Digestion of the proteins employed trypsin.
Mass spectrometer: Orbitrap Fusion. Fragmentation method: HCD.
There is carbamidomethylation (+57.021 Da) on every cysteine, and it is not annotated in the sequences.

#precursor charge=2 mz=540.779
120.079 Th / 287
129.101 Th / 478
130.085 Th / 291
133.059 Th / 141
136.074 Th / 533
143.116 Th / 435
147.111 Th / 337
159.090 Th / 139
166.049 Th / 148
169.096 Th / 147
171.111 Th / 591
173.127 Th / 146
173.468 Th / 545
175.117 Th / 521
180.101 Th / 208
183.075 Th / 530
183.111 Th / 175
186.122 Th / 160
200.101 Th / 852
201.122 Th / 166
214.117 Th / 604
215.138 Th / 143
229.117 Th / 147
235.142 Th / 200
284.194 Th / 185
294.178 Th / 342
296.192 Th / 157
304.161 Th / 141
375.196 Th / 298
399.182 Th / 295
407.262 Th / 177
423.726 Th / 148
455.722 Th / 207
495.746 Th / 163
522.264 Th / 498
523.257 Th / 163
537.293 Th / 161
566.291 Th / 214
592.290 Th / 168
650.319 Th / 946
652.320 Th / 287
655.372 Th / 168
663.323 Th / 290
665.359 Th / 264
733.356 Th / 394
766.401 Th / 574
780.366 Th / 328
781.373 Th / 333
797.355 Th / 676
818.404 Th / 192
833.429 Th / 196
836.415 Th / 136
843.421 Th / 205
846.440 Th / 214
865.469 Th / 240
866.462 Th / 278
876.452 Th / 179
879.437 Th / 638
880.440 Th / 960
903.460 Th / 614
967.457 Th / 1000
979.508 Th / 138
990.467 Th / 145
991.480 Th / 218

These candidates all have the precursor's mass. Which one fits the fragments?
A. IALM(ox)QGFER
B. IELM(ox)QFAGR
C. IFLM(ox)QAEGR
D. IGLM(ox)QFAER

The answer is D, IGLM(ox)QFAER. Totals of matched b and y ions: 3 for A, 2 for B, 2 for C and 11 for D.

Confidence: confident, 99%
Peak annotations: 120.079: imm(F); 143.116: a2; 171.111: b2; 175.117: y1; 284.194: b3; 304.161: y2; 375.196: y3; 399.182: y6(2+); 423.726: y7-CH4SO(2+); 455.722: y7(2+); 522.264: y4; 650.319: y5; 733.356: y6-CH4SO; 797.355: y6; 846.440: y7-CH4SO; 903.460: y8-CH4SO; 967.457: y8
Another precursor seems to contribute: VNVTVDYIR/2 at m/z 539.80, with 214.117: b2; 566.291: y4; 665.359: y5; 766.401: y6; 865.469: y7; 979.508: y8